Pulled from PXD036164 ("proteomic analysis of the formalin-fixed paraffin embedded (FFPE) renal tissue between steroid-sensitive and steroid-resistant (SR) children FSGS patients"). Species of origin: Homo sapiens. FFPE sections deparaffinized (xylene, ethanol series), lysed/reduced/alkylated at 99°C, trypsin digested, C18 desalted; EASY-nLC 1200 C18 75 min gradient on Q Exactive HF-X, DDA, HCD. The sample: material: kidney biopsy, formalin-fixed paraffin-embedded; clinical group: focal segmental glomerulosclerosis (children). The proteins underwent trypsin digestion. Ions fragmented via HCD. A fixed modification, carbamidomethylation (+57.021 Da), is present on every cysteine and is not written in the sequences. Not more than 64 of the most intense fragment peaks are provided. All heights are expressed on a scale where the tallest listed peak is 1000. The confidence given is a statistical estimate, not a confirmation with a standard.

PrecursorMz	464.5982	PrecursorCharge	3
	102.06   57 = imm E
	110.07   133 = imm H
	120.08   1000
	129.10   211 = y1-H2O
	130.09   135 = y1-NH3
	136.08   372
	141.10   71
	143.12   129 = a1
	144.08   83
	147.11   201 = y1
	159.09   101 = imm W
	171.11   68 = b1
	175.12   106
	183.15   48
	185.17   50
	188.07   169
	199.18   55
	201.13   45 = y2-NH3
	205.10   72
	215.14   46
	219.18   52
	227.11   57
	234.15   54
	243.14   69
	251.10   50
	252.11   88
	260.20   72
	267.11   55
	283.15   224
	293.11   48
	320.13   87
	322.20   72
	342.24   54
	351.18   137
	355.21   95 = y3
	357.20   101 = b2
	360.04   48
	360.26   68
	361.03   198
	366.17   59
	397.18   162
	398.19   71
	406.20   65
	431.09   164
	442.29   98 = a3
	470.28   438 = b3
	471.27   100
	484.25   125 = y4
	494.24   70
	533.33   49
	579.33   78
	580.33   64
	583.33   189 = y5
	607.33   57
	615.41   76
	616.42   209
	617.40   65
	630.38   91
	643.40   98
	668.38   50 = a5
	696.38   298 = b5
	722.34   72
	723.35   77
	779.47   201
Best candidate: (+42.01)-KWLPELVEHAK (0.45); or K(+42.01)WLPELVEHAK (0.40); or something else (0.15)
Protein: Methylmalonate-semialdehyde/malonate-semialdehyde dehydrogenase [acylating], mitochondrial (ALDH6A1, Q02252); Protein positions: 331-341; Species: Homo sapiens; Observed mass: 1390.773 Da